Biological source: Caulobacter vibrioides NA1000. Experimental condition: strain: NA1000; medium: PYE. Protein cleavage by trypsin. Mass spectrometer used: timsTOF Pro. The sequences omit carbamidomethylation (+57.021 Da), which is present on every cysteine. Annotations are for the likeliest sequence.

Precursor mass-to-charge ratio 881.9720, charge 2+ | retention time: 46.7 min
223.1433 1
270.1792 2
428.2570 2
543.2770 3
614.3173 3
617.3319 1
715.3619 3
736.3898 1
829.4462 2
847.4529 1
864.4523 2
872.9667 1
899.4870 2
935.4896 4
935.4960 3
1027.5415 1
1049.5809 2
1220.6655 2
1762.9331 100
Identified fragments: 736.3898 -> y6; 864.4523 -> y7; 935.4960 -> y8; 1220.6655 -> y11; 428.2570 -> b4; 543.2770 -> b5; 614.3173 -> b6; 715.3619 -> b7; 899.4870 -> b9; 1027.5415 -> b10; 872.9667 -> p-H2O++; 1762.9331 -> p
Peptide matches:
* AKLDDATLAQLFTEAR	90%
PTMs: none
Elemental formula: C77H127N21O26
Backbone bonds with an ion: 7 of 15
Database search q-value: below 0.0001
Protein: Putative NADH dehydrogenase/NAD(P)H nitroreductase CCNA_00059 (CCNA_00059, B8GXF0)
Protein's organism: Caulobacter vibrioides
Precursor neutral mass: 1761.929 Da
Order taken from the database: A1-D4, L11-R16